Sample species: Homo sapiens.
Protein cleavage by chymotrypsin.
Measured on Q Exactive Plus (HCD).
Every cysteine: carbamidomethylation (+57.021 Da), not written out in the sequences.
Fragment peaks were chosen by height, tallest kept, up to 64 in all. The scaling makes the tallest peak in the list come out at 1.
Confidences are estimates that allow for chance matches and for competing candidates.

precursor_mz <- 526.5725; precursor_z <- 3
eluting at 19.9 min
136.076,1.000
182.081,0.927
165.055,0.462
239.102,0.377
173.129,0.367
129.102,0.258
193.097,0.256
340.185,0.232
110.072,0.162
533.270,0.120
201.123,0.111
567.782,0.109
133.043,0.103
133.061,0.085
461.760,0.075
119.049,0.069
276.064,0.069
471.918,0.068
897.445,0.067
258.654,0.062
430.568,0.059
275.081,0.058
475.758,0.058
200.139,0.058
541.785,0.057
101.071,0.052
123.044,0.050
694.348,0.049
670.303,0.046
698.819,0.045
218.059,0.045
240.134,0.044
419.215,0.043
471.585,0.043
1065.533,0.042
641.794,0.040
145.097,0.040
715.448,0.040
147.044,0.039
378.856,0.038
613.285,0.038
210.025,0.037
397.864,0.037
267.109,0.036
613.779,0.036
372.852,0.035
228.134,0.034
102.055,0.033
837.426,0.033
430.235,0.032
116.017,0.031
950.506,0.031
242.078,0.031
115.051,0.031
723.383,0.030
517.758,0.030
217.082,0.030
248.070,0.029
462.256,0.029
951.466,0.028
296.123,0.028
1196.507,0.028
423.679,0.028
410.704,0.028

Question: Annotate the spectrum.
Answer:
- y1 +Y, 182.08
- y2 +G, 239.10
- y3 +G, 296.12
- b2 +TV, 201.12
- b6, 723.38
- b7 +N, 837.43
- b7++, 419.22
- b8 +I, 950.51
- b8++, 475.76
- b9 +D, 1065.53
- b9++, 533.27
- b10++ +C, 613.29
- b11++ +G, 641.79
- b12++ +G, 670.30
- b13++ +G, 698.82
- b7-NH3++, 410.70
- a2, 173.13
- GG internal, 115.05
- NI-CO internal, 200.14
- CG internal, 218.06
- NI internal, 228.13
- DC-CO internal, 248.07
- HE internal, 267.11
- CGG internal, 275.08
- DC internal, 276.06
- imm. Q, 101.07
- imm. E, 102.06
- imm. H, 110.07
- imm. C(cam), 133.04
- imm. Y, 136.08

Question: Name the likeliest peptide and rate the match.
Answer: TVKHEQNIDCGGGY
ID confidence: very strong

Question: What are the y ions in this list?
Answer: y1, y2 and y3.